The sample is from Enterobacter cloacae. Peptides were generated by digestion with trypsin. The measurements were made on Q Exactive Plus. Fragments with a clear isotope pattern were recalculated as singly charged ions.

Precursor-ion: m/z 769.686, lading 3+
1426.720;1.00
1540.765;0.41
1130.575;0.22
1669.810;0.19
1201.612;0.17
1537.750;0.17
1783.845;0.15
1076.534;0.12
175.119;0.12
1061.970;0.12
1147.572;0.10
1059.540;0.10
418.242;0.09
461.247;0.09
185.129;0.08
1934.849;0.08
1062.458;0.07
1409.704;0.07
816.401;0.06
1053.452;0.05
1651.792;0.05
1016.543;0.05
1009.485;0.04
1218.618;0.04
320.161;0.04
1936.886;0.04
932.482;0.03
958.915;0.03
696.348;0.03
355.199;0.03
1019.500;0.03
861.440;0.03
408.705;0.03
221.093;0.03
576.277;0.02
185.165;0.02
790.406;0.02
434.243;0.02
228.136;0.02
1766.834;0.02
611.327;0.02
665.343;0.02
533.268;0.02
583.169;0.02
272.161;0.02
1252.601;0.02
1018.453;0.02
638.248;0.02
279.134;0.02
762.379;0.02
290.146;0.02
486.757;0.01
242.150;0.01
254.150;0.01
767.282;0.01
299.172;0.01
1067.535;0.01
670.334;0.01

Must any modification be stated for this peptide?
Yes. Modification entry: trioxidation on C5.

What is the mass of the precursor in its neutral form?
Result 2306.036 Da; calc: (m/z − 1.00728) × 3.

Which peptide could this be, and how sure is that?
ALSTC[+47.9847]NENPQAASRPWDKDR (90%)

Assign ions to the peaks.
y1 = 175.119 | y2 = 290.146 | y3 = 418.242 | y4 = 533.268 | y6 = 816.401 | y6^2 = 408.705 | y7^2 = 486.757 | y8 = 1059.540 | y9 = 1130.575 | y10 = 1201.612 | y11^2 = 665.343 | y12 = 1426.720 | y13 = 1540.765 | y14 = 1669.810 | y15 = 1783.845 | y16 = 1934.849 | y17^2 = 1018.453 | y18^2 = 1061.970 | b2 = 185.129 | b3 = 272.161 | b6 = 638.248 | b7 = 767.282 | y12-17 = 1409.704 | y13-17^2 = 762.379 | y14-18 = 1651.792 | y15-17 = 1766.834 | y16-18^2 = 958.915 | y18-17^2 = 1053.452 | b3-18 = 254.150 | b4-18 = 355.199 | int. PQAASR = 611.327

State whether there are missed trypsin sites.
Cleavage did not occur after K18; the total is 1.

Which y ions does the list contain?
y1, y2, y3, y4, y6, y7, y8, y9, y10, y11, y12, y13, y14, y15, y16, y17 and y18.

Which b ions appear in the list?
b2, b3, b6 and b7.

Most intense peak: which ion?
m/z 1426.720, ion y12, the last 12 residues (PQAASRPWDKDR), charge 1+.